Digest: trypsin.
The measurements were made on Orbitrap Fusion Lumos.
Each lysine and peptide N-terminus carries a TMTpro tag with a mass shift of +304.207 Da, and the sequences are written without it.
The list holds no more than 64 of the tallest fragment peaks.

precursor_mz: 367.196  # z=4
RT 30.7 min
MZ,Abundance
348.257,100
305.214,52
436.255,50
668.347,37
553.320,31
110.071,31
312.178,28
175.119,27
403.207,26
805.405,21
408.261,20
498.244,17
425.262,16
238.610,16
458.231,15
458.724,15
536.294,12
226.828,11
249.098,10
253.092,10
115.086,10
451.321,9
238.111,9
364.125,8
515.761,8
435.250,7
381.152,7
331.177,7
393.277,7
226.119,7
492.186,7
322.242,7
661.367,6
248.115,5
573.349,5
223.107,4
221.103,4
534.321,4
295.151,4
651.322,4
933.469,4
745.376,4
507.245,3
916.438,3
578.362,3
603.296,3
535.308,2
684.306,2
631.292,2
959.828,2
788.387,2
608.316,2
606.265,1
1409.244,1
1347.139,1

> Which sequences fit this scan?
MPQHDQLHR (confidence 99%)

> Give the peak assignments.
175.119 is y1; 312.178 is y2; 425.262 is y3; 553.320 is y4; 668.347 is y5; 805.405 is y6; 403.207 is y6++; 933.469 is y7; 515.761 is y8++; 436.255 is b1; 661.367 is b3; 295.151 is y2-NH3; 535.308 is y4-H2O; 536.294 is y4-NH3; 651.322 is y5-NH3; 788.387 is y6-NH3; 916.438 is y7-NH3; 458.231 is y7-H2O++; 458.724 is y7-NH3++; 507.245 is y8-NH3++; 408.261 is a1; 226.119 is int(PQ); 253.092 is int(HD); 381.152 is int(QHD); 606.265 is int(PQHDQ); 110.071 is H immonium; 305.214 is intact tag

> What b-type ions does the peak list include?
b1 and b3.

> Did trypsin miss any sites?
None present.